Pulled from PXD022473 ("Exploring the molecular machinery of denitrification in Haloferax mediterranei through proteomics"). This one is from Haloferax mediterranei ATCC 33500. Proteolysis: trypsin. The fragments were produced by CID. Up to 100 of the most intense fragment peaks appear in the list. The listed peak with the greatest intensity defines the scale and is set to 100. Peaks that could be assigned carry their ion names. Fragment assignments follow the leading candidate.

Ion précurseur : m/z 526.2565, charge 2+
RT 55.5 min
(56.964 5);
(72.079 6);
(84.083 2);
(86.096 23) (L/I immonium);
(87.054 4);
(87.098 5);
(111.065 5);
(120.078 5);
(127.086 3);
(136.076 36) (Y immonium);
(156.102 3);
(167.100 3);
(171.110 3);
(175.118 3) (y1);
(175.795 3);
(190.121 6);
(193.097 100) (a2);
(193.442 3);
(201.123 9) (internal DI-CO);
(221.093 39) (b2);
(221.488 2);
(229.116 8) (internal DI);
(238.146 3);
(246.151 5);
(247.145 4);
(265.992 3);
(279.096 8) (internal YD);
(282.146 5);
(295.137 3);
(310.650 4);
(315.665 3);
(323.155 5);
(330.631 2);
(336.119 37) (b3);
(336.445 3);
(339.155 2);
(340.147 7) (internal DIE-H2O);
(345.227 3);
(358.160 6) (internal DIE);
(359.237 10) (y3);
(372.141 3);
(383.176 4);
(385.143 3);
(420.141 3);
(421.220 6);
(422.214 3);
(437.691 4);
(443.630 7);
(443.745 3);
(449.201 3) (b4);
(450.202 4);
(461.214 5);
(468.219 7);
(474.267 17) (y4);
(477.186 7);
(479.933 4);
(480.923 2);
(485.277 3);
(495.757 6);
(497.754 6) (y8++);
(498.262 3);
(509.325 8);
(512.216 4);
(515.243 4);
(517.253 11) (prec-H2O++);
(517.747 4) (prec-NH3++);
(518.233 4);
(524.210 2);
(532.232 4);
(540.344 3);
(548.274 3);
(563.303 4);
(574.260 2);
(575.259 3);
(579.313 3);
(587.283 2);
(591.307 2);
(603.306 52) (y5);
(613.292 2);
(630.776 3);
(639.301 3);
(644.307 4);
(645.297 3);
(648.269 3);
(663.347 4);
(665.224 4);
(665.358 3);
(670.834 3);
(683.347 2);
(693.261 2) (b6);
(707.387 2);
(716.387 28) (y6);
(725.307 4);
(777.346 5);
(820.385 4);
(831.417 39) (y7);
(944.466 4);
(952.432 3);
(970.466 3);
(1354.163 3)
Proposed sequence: GYDIEDLAR
Posterior probability: 99%
Next best: n/a
Mods: none; Formula: C45H70N12O17; Calculated monoisotopic mass: 1050.4982 Da; Mass error: +0.2 ppm; Bonds covered: 7 of 8; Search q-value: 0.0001; Protein match: Citrate synthase (citZ, I3R1Q7); Residues: 33-41; Organism: Haloferax mediterranei; Observed mass: 1050.498 Da